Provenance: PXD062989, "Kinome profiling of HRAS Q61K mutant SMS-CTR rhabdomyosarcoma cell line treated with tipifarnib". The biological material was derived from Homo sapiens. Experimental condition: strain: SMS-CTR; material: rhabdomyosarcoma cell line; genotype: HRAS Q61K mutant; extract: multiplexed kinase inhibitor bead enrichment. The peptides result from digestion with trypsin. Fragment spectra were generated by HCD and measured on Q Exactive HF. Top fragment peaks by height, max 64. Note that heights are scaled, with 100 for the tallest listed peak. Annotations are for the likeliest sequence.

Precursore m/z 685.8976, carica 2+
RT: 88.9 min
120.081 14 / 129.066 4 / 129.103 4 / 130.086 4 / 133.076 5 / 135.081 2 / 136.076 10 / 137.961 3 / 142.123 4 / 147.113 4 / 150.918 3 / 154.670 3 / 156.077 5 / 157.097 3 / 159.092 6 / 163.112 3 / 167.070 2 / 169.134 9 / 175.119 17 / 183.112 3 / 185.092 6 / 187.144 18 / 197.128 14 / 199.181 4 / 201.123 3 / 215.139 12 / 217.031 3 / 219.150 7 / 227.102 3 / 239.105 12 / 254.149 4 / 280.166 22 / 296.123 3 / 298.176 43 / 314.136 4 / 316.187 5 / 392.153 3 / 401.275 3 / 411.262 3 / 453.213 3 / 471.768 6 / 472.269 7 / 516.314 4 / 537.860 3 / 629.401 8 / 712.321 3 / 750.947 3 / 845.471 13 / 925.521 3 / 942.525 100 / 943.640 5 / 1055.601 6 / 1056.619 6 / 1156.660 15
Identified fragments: [(175.119, "y1 +R"), (516.314, "y4 +LLD"), (629.401, "y5 +L"), (845.471, "y7 +SE"), (942.525, "y8 +P"), (471.768, "y8++"), (1055.601, "y9 +L"), (1156.660, "y10 +T"), (215.139, "b2 +LT"), (316.187, "b3 +T"), (197.128, "b2-H2O"), (298.176, "b3-H2O"), (411.262, "b4-H2O"), (187.144, "a2"), (157.097, "PS-CO internal"), (185.092, "PS internal"), (296.123, "PSE-H2O internal"), (314.136, "PSE internal")]
Ranking: {"LTTLPSELLLDR": "99%"}
Calculated monoisotopic mass: 1369.7817 Da; Matched intensity: 60%; Bonds covered: 7 of 11; Source protein: Muscle, skeletal receptor tyrosine-protein kinase (MUSK, O15146); Residues: 536-547; Species: Homo sapiens; Neutral mass: 1369.781 Da; Specificity: one end was not made by the enzyme; Order taken from the database: L1-T2, S6-E7, L9-D11